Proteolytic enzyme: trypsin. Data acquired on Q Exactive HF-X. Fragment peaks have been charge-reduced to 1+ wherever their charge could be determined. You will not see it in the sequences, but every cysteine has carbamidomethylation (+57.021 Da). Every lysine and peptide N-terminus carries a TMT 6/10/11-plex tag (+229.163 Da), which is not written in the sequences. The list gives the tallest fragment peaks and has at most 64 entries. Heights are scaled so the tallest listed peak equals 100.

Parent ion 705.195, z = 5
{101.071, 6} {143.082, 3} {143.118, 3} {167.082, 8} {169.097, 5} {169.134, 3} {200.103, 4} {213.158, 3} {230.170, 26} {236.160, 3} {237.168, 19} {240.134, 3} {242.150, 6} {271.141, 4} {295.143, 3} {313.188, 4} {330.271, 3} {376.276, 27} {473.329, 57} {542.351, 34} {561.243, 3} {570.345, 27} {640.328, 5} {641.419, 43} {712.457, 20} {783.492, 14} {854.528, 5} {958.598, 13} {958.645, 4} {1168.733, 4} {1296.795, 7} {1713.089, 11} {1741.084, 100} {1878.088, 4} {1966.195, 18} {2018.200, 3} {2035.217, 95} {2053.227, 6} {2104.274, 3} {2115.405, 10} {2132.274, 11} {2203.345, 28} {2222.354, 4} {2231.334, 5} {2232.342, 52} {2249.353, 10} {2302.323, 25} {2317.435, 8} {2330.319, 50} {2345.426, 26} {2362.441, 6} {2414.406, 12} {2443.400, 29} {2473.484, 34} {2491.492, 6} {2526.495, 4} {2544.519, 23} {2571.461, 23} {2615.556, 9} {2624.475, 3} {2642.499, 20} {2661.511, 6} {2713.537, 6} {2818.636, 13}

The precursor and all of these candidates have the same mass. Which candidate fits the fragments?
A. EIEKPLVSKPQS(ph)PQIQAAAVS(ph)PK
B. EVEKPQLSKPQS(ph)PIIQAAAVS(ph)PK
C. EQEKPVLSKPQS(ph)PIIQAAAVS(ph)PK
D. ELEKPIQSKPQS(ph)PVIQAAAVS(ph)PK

Chosen: D (ELEKPIQSKPQS(ph)PVIQAAAVS(ph)PK). Ion types: b and y; matched: 6 for A, 4 for B, 4 for C and 9 for D.

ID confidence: confident, 98%
Matched peaks:
101.071,imm Q
143.082,AA internal
200.103,QA internal
230.170,whole tag
237.168,y_2 2+
242.150,IQ internal
271.141,QAA internal
313.188,IQA internal
376.276,y_1
473.329,y_2
542.351,y_3-H3PO4
640.328,y_3
641.419,y_4-H3PO4
712.457,y_5-H3PO4
783.492,y_6-H3PO4
854.528,y_7-H3PO4
958.598,b_4
1168.733,b_6
1296.795,b_7
1713.089,a_9
1741.084,b_9
1966.195,b_11
2035.217,b_12-H3PO4
2132.274,b_13-H3PO4
2231.334,b_14-H3PO4
2624.475,b_17-NH3